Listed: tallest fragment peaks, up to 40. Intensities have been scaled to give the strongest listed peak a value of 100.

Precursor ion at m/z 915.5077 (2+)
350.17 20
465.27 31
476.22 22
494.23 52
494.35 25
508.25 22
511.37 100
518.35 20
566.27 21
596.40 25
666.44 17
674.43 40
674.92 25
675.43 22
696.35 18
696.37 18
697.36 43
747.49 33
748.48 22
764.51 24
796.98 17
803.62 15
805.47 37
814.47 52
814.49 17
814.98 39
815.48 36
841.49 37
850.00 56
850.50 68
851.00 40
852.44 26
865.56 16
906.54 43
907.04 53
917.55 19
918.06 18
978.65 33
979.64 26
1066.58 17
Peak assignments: 465.27 (y4), 696.35 (y7), 852.44 (y9), 1066.58 (y11), 511.37 (b4), 764.51 (b7), 865.56 (b8), 978.65 (b9), 518.35 (b10++), 596.40 (b12++), 814.47 (b16++), 850.00 (b17++), 494.35 (b4-NH3), 747.49 (b7-NH3), 906.54 (precursor-H2O++), 979.64 (b9 13C)
Proposed sequence: QLLRPGVTLGVGSSFDAL, probability 99%
Mods: none
Intensity explained: 43%
Bond coverage: 10 of 17
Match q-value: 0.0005
Source protein: Non-selective voltage-gated ion channel 1 (POR1, P04840)
Protein positions: 249-266
Peptide ends: one end was not made by the enzyme

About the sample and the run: Sample origin: Saccharomyces cerevisiae. Recorded for this sample: strain: BY4741; material: isolated vacuoles; genotype: vps35 deletion; time: stationary phase. Digest: trypsin. MS2 resolution: low (0.5 m/z tolerance).